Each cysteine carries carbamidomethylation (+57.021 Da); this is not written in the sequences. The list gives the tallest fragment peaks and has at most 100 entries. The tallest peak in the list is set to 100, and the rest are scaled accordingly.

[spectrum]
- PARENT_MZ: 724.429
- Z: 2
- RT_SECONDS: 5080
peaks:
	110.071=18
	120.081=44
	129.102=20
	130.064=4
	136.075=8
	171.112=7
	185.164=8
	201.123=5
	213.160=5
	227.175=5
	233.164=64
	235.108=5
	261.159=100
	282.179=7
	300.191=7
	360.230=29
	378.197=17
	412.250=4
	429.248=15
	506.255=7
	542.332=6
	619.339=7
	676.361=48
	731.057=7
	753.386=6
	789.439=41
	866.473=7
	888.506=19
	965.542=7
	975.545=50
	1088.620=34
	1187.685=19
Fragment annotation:
b(2): 261.159
a(2): 233.164
y(10): 975.545
y(7): 676.361
imm F: 120.081
y(8): 789.439
y(11): 1088.620
b(3): 360.230
y(1)-H2O: 129.102
y(12): 1187.685
y(9): 888.506
y(4): 378.197
int. VL-CO: 185.164
y(5): 506.255
int. VLS: 300.191
y(6): 619.339
int. LG: 171.112
int. VLS-H2O: 282.179
b(5)-H2O: 542.332
int. VL: 213.160
int. LS: 201.123
Top candidate: LFVLSVLGLQSSGK
Estimated probability: 0.99
Calculated monoisotopic mass: 1446.8446 Da | Cleavages seen: 9 of 13 | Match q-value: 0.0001 | Organism: Mus musculus | Observed mass: 1446.843 Da | Residues whose order the peaks leave open: L1-F2, S11-K14

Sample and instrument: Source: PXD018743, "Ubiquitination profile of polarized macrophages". The sample comes from Mus musculus. The sample: material: macrophages; treatment: lipopolysaccharide; extract: K-ε-GG ubiquitin remnant peptide enrichment. Digestion: trypsin. Instrument used: Q Exactive. Fragmentation used: HCD.